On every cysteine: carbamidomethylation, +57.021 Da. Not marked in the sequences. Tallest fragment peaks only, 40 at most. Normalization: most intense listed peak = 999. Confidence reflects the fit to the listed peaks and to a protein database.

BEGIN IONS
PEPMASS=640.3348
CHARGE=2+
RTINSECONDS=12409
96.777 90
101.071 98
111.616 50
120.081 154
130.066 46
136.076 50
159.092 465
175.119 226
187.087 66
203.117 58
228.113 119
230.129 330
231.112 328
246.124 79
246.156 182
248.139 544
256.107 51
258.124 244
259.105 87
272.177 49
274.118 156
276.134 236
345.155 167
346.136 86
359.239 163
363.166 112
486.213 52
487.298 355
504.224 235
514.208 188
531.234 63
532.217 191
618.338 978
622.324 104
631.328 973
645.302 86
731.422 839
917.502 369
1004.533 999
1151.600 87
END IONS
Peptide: QFSWLMQLAR
Probability correct: 99%
Modifications: none
Explained intensity: 82%
Backbone bonds with an ion: 9 of 9
Neutral mass: 1278.655 Da
Stretches of unproven order: none
Explained peaks:
* 175.119 = y1 +R
* 246.156 = y2 +A
* 359.239 = y3 +L
* 487.298 = y4 +Q
* 618.338 = y5 +M
* 731.422 = y6 +L
* 917.502 = y7 +W
* 1004.533 = y8 +S
* 1151.600 = y9 +F
* 276.134 = b2 +QF
* 363.166 = b3 +S
* 258.124 = b2-H2O
* 259.105 = b2-NH3
* 345.155 = b3-H2O
* 346.136 = b3-NH3
* 531.234 = b4-H2O
* 532.217 = b4-NH3
* 645.302 = b5-NH3
* 101.071 = a1
* 248.139 = a2
* 631.328 = precursor-H2O++
* 246.124 = internal SW-CO
* 256.107 = internal SW-H2O
* 274.118 = internal SW
* 120.081 = immonium F
* 159.092 = immonium W

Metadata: The enzyme used for digestion was trypsin. Acquisition details: instrument Q Exactive, fragmentation HCD.